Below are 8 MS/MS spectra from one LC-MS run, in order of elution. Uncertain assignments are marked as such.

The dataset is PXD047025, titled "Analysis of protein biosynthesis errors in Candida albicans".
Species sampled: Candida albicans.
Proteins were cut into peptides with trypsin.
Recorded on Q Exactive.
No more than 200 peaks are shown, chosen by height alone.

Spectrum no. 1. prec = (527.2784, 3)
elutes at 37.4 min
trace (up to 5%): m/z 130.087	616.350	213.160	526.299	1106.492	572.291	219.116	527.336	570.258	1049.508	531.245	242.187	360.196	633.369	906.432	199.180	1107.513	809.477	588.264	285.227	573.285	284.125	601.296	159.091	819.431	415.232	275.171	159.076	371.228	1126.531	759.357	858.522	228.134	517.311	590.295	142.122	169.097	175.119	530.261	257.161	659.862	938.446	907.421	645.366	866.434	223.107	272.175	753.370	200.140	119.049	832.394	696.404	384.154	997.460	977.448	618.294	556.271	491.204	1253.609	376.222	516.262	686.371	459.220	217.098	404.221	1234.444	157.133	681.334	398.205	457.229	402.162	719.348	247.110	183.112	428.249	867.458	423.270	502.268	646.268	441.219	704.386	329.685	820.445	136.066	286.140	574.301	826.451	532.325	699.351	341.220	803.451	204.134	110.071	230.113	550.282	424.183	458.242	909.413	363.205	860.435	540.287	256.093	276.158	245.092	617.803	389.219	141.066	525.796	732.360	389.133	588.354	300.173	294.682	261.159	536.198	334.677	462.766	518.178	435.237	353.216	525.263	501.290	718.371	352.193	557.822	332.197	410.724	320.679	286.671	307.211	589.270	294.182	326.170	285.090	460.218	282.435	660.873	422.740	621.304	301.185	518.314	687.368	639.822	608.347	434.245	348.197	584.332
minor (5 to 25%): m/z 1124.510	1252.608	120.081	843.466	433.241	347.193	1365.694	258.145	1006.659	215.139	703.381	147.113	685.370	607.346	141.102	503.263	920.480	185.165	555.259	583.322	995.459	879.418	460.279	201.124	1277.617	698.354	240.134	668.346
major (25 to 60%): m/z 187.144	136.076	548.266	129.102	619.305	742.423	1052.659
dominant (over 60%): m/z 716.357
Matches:
#1 TIIKESD[+57.0215]EFIAEK	0.30
#2 TIIKESDE[+57.0215]FIAEK	0.25
#3 TIIKE[+57.0215]SDEFIAEK	0.20
Observed mass: 1578.813 Da
Labelled peaks under the best match: 120.081 (F immonium), 129.102 (y1-H2O), 130.087 (y1-NH3), 147.113 (y1), 187.144 (a2), 215.139 (b2), 258.145 (y2-H2O), 276.158 (y2), 332.197 (int. FIA), 347.193 (y3), 348.197 (y3 13C), 353.216 (int. IKE-H2O), 371.228 (int. IKE), 389.133 (int. ESD[+57.0215]), 460.279 (y4), 536.198 (int. SD[+57.0215]EF), 607.346 (y5), 608.347 (y5 13C), 617.803 (y10-H2O 2+), 618.294 (y10-NH3 2+), 718.371 (y6-H2O), 1106.492 (y9-H2O), 1124.510 (y9), 1252.608 (y10), 1253.609 (y10 13C), 1365.694 (y11)

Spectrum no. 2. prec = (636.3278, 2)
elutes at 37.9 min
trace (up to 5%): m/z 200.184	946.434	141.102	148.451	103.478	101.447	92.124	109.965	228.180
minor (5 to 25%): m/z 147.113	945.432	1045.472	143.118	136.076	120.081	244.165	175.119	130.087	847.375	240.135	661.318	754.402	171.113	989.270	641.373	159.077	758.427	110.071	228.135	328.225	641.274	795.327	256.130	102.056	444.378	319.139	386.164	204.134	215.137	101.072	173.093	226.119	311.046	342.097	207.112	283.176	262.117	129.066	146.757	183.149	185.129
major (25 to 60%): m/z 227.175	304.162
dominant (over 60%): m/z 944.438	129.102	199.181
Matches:
#1 ILTPE[+57.0215]EIDER	0.65
Observed mass: 1270.641 Da
Labelled peaks: 102.056 (E immonium), 175.119 (y1), 199.181 (a2), 200.184 (a2 13C), 215.137 (int. LT), 227.175 (b2), 228.180 (b2 13C), 304.162 (y2), 328.225 (b3), 641.274 (int. PE[+57.0215]EID), 661.318 (y5), 847.375 (y6), 944.438 (y7), 1045.472 (y8)

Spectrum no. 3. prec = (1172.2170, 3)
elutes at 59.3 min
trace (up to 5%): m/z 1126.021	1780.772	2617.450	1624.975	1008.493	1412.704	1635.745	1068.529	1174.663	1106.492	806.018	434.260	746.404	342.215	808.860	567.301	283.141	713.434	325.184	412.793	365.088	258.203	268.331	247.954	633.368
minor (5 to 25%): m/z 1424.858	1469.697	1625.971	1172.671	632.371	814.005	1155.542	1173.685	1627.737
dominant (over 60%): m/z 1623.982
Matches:
#1 AQGITAADAASAGAGQATNSTASAGSGLFM[+15.9949]DNPTSLSK as its M+1 isotope	0.55
Observed mass: 3513.629 Da (M+1 peak)
Labelled peaks: 434.260 (y4), 632.371 (y6), 633.368 (y6 13C), 746.404 (y7), 1155.542 (y10), 1412.704 (b17), 1469.697 (y14), 1627.737 (b19)

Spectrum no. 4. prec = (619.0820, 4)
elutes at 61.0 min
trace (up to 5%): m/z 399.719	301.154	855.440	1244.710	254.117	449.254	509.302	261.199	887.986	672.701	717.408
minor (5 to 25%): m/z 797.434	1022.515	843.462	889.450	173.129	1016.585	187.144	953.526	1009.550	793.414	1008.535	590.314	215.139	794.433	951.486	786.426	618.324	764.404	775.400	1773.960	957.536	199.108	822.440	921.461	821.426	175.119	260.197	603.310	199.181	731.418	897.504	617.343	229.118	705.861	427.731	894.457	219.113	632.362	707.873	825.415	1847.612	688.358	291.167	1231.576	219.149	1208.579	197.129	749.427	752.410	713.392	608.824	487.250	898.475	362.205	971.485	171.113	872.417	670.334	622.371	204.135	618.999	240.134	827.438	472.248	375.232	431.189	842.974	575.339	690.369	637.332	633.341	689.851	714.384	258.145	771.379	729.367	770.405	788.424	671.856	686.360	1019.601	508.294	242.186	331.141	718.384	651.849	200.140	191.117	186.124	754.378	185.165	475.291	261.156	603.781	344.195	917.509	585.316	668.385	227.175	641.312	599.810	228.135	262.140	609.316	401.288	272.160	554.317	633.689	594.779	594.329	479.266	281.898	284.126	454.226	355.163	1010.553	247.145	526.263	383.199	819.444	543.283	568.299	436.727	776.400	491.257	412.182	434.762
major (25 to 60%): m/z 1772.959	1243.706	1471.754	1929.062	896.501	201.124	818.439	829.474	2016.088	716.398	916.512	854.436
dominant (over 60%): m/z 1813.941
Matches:
#1 TGIWSGVDASQKPTKVWSD[+57.0215]ILK	0.35
Observed mass: 2472.299 Da
Labelled peaks: 187.144 (y3 2+), 242.186 (y2-H2O), 260.197 (y2), 261.199 (y2 13C), 272.160 (b3), 632.362 (y5), 672.701 (y18 3+), 705.861 (b14-H2O 2+), 770.405 (b15-NH3 2+), 818.439 (y6), 819.444 (y6 13C), 829.474 (y14 2+), 1008.535 (y18 2+), 1243.706 (y10), 1244.710 (y10 13C), 1772.959 (y15), 1773.960 (y15 13C), 1929.062 (y17), 2016.088 (y18)

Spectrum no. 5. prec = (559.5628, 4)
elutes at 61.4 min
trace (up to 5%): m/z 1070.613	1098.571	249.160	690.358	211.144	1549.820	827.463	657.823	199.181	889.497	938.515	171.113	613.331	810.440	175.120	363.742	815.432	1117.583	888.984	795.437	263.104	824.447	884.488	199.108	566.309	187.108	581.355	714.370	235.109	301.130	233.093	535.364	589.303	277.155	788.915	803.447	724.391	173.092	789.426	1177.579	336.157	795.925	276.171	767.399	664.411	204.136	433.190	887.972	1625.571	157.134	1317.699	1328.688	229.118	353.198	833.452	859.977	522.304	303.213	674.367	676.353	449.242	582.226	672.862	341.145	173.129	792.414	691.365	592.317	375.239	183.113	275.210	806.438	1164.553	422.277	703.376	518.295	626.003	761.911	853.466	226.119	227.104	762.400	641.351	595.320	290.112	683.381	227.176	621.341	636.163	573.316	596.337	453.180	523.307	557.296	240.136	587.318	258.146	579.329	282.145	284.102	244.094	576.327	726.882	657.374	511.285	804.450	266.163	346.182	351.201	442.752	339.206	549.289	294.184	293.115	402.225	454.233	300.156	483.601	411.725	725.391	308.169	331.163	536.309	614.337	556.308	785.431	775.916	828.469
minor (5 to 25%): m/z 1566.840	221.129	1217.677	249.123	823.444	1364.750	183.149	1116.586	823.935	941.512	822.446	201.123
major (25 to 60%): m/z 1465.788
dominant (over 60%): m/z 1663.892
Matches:
#1 TFIPLPTTFFNTEK[+57.0215]PIRR	0.45
#2 TFIPLPTTFFNTE[+57.0215]KPIRR	0.10
Observed mass: 2234.222 Da
Labelled peaks under the best match: 171.113 (int. PT-CO), 175.120 (y1), 183.149 (int. IP-CO), 199.108 (int. PT), 211.144 (int. IP), 221.129 (a2), 249.123 (b2), 282.145 (int. PTT-H2O), 300.156 (int. PTT), 363.742 (y5 2+), 674.367 (y10-NH3 2+), 724.391 (y11-H2O 2+), 823.444 (y13-H2O 2+), 823.935 (y13-NH3 2+), 853.466 (b8-H2O), 887.972 (b15-NH3 2+), 888.984 (y14 2+), 1070.613 (y8), 1217.677 (y9), 1364.750 (y10), 1465.788 (y11), 1549.820 (y12-NH3), 1566.840 (y12), 1663.892 (y13)

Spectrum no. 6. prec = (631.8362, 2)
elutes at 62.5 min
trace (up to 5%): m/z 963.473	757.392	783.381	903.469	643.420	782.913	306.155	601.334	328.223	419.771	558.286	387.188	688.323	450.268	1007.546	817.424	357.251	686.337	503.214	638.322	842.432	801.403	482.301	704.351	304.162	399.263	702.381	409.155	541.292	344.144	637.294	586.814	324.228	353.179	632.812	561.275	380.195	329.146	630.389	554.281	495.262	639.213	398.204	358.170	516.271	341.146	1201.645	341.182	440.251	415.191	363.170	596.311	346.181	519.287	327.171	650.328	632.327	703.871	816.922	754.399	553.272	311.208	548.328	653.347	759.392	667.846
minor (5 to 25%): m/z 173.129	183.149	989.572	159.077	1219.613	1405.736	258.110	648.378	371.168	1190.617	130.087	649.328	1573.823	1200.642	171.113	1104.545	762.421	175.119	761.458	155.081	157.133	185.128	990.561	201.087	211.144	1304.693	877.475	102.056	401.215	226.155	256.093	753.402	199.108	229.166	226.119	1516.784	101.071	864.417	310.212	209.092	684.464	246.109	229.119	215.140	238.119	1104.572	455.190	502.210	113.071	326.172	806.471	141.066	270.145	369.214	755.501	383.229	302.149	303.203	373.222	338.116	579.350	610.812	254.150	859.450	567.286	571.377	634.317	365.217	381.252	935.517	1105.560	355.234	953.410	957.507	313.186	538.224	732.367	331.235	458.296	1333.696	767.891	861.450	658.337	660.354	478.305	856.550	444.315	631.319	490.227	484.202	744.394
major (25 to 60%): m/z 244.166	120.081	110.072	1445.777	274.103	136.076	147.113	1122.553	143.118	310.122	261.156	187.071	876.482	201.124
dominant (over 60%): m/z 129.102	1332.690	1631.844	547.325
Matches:
#1 [+57.0215]-TDLDLTPFGVK	0.75
#2 TD[+57.0215]LDLTPFGVK	0.15
Source protein: Sedoheptulose-bisphosphatase (CAALFM_C207420WA, A0A1D8PHW0)
Observed mass: 1261.658 Da
Labelled peaks under the best match: 120.081 (F immonium), 129.102 (y1-H2O), 130.087 (y1-NH3), 147.113 (y1), 159.077 (b1), 246.109 (a2), 256.093 (b2-H2O), 274.103 (b2), 302.149 (int. PFG), 303.203 (y3), 344.144 (int. DLD), 387.188 (b3), 450.268 (y4), 484.202 (b4-H2O), 502.210 (b4), 503.214 (b4 13C), 547.325 (y5), 548.328 (y5 13C), 648.378 (y6), 761.458 (y7), 859.450 (y8-NH3), 876.482 (y8), 989.572 (y9)

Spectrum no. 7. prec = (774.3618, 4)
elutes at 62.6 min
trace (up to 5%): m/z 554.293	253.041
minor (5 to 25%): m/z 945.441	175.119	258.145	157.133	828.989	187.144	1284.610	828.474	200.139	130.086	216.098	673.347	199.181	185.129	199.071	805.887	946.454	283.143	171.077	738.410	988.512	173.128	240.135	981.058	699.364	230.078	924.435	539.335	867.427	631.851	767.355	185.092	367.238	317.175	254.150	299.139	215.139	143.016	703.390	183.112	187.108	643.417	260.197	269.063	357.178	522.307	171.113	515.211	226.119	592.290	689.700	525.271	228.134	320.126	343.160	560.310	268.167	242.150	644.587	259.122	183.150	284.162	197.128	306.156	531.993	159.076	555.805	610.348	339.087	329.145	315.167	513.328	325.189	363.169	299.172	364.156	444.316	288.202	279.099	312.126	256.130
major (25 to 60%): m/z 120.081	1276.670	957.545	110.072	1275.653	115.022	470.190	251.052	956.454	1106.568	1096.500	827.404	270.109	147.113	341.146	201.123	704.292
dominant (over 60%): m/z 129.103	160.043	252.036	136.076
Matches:
#1 ALD[+57.0215]NLDQINDVTDYYTNIEEEHKER	0.20
#2 [+57.0215]-ALDNLDQINDVTDYYTNIEEEHKER	0.10
Observed mass: 3093.418 Da
Labelled peaks under the best match: 110.072 (H immonium), 136.076 (Y immonium), 157.133 (a2), 175.119 (y1), 185.129 (b2), 357.178 (b3), 592.290 (y9 2+), 805.887 (y12 2+), 827.404 (b7), 956.454 (y7), 1284.610 (y10)

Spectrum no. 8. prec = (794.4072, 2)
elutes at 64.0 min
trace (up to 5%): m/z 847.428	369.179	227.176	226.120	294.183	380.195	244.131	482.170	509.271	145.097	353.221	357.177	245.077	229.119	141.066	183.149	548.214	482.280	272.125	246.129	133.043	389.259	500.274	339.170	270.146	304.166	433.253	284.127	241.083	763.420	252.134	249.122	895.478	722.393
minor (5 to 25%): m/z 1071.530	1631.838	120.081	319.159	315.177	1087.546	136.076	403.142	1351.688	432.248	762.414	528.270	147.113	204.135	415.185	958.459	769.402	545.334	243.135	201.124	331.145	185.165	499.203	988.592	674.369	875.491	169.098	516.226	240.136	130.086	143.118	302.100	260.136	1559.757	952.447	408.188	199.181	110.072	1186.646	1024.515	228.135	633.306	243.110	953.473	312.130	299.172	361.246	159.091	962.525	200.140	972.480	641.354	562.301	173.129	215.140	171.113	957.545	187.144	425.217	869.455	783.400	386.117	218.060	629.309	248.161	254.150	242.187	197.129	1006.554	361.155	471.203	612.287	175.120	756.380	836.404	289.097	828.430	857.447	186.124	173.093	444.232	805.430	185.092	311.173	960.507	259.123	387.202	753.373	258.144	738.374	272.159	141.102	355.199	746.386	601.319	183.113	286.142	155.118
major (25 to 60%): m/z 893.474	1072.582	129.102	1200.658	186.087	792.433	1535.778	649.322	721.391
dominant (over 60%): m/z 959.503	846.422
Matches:
#1 NAGC[+57.0215]LIIGDEILN[+0.9840]GK	0.99
Mass error: +1.5 ppm
Matched intensity: 34%
Source protein: MoaB/Mog domain-containing protein (CAALFM_C603820CA, Q5A8J1)
Observed mass: 1586.800 Da
Labelled peaks: 129.102 (y1-H2O), 130.086 (y1-NH3), 133.043 (C(cam) immonium), 147.113 (y1), 186.087 (b2), 186.124 (y2-H2O), 204.135 (y2), 243.110 (b3), 286.142 (int. IGD), 289.097 (int. AGC[+57.0215]), 302.100 (int. GDE), 319.159 (y3), 331.145 (int. GC[+57.0215]L), 386.117 (b4-NH3), 403.142 (b4), 415.185 (int. IGDE), 432.248 (y4), 433.253 (y4 13C), 499.203 (b5-NH3), 516.226 (b5), 545.334 (y5), 612.287 (b6-NH3), 629.309 (b6), 674.369 (y6), 846.422 (y8), 847.428 (y8 13C), 959.503 (y9), 960.507 (y9 13C), 1072.582 (y10)